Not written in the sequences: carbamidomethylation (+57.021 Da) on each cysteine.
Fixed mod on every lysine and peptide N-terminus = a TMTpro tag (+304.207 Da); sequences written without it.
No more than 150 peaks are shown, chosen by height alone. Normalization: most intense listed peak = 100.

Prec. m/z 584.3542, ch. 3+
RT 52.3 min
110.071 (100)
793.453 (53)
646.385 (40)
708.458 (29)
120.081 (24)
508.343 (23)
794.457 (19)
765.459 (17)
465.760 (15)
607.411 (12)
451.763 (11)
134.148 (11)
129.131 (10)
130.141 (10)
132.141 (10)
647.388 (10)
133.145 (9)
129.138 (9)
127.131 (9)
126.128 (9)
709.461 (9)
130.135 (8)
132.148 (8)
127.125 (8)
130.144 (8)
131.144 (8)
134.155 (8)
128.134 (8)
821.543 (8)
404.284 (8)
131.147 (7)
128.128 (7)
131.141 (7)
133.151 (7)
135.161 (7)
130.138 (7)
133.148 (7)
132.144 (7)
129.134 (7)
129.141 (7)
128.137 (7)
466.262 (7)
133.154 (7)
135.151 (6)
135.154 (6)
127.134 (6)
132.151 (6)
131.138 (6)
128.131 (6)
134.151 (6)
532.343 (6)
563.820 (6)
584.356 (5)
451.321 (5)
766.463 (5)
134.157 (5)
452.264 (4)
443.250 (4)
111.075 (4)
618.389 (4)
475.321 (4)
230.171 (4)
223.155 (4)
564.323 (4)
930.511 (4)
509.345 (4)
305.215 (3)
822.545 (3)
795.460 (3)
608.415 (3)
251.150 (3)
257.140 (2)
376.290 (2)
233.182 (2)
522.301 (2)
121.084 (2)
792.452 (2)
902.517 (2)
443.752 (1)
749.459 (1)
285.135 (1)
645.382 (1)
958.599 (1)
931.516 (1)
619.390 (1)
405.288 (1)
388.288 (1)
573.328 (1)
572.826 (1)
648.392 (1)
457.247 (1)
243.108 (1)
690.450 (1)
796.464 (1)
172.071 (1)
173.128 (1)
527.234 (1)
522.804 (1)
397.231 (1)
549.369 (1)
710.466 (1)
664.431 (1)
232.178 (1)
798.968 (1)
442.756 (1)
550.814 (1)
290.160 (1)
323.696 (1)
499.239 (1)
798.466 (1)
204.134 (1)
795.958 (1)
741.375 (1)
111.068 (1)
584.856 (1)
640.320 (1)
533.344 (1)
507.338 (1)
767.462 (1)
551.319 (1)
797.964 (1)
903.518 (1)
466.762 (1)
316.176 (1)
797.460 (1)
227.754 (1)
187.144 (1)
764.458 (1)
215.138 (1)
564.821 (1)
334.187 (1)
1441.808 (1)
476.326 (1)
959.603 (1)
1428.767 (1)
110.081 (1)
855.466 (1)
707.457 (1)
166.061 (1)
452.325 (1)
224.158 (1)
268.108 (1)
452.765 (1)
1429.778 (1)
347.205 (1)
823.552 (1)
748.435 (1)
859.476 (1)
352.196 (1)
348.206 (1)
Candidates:
* VAGNFHITVGK: 0.99
Chemical formula: C68[13C]14H133N17[15N]4O20
Calculated mass: 1750.0387 Da
Precursor mass error: +1.2 ppm
Share of listed intensity explained: 93%
Protein's organism: Homo sapiens
Neutral mass: 1750.041 Da
Annotated peaks: 110.071 imm(H), 793.453 b5+, 646.385 b4+, 708.458 y4+, 120.081 imm(F), 508.343 y2+, 794.457 b5+ M+1, 765.459 a5+, 465.760 b6++, 607.411 y3+, 134.148 reporter, 129.131 reporter, 130.141 reporter, 132.141 reporter, 647.388 b4+ M+1, 133.145 reporter, 129.138 reporter, 127.131 reporter, 126.128 reporter, 709.461 y4+ M+1, 130.135 reporter, 132.148 reporter, 127.125 reporter, 130.144 reporter, 131.144 reporter, 134.155 reporter, 128.134 reporter, 821.543 y5+, 404.284 b1+, 131.147 reporter, 128.128 reporter, 131.141 reporter, 133.151 reporter, 135.161 reporter, 130.138 reporter, 133.148 reporter, 132.144 reporter, 129.134 reporter, 129.141 reporter, 128.137 reporter, 466.262 b6++ M+1, 133.154 reporter, 135.151 reporter, 135.154 reporter, 127.134 reporter, 132.151 reporter, 131.138 reporter, 128.131 reporter, 134.151 reporter, 532.343 b3+, 563.820 b8-H2O++, 584.356 prec+++, 451.321 y1+, 766.463 a5+ M+1, 134.157 reporter, 111.075 imm(H) M+1, 618.389 a4+, 475.321 b2+, 223.155 int(HI-CO), 564.323 b8-H2O++ M+1, 930.511 b6+, 509.345 y2+ M+1, 305.215 tag ion, 822.545 y5+ M+1, 795.460 b5+ M+2, 608.415 y3+ M+1, 251.150 int(HI), 257.140 int(FH-CO), 376.290 a1+, 522.301 b7++, 121.084 imm(F) M+1, 902.517 a6+, 285.135 int(FH), 958.599 y6+, 931.516 b6+ M+1, 619.390 a4+ M+1, 405.288 b1+ M+1, 573.328 b8++ M+1, 572.826 b8++, 648.392 b4+ M+2, 457.247 b6-NH3++, 243.108 int(AGN), 690.450 y4-H2O+, 796.464 b5+ M+3, 172.071 int(GN), 522.804 b7++ M+1, 710.466 y4+ M+2, 533.344 b3+ M+1, 767.462 a5+ M+2, 903.518 a6+ M+1, 466.762 b6++ M+2, 187.144 int(IT-CO), 215.138 int(IT), 564.821 b8-H2O++ M+2, 334.187 int(HIT-H2O), 476.326 b2+ M+1, 959.603 y6+ M+1, 452.325 y1+ M+1, 224.158 int(HI-CO) M+1, 823.552 y5+ M+2, 352.196 int(HIT)

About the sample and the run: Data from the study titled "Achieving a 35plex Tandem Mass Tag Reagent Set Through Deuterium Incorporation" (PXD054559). Taxonomy: Homo sapiens. Sample conditions: material: cells. Cleaved with trypsin. The fragmentation method was HCD.